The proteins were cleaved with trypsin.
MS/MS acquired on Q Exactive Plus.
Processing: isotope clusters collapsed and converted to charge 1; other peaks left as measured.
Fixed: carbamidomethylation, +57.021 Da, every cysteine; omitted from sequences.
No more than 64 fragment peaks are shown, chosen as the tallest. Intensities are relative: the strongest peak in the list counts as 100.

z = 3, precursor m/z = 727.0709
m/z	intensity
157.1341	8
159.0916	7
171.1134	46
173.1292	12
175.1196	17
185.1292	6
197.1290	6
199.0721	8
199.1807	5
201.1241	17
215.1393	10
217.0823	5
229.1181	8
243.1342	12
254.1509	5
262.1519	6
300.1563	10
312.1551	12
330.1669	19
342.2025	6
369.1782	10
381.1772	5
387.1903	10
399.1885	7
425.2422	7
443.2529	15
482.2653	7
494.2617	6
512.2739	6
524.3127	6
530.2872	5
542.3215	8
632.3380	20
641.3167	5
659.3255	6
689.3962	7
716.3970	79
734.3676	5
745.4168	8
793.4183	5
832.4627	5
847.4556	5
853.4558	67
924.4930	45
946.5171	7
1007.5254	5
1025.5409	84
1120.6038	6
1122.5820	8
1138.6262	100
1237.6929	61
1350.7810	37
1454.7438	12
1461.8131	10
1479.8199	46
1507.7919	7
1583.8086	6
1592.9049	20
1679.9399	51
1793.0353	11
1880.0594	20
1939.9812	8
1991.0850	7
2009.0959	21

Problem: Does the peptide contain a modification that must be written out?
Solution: The answer is no.

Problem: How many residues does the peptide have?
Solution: Peptide length = 20 residues.

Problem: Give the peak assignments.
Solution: b2 at 171.1134, internal SL-CO at 173.1292, y1 at 175.1196, internal LT-H2O at 197.1290, internal ES-H2O at 199.0721, internal SL at 201.1241, internal LT at 215.1393, internal ES at 217.0823, internal VE at 229.1181, internal LE at 243.1342, b3 at 300.1563, internal ESL-H2O at 312.1551, internal ESL at 330.1669, internal ELV at 342.2025, b4-H2O at 369.1782, b4 at 387.1903, internal LSLE at 443.2529, b5-H2O at 482.2653, y6 at 716.3970, y7 at 853.4558, y8 at 924.4930, y9-H2O at 1007.5254, y9 at 1025.5409, y10 at 1138.6262, y11 at 1237.6929, y12 at 1350.7810, y13-H2O at 1461.8131, y13 at 1479.8199, y14 at 1592.9049, y15 at 1679.9399, y16 at 1793.0353, y17 at 1880.0594, y18-H2O at 1991.0850, y18 at 2009.0959

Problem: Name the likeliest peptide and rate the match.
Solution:
1. AVESLSLELVLTAHPTEITR (0.99)

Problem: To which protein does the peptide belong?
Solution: Phosphoenolpyruvate carboxylase (ppc, A0AAW6NL08), residues 125 to 144; number of other genes with the same peptide: 1.

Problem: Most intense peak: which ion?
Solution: At m/z 1138.6262 the ion is y10, which denotes the last 10 residues (LTAHPTEITR), charge 1+.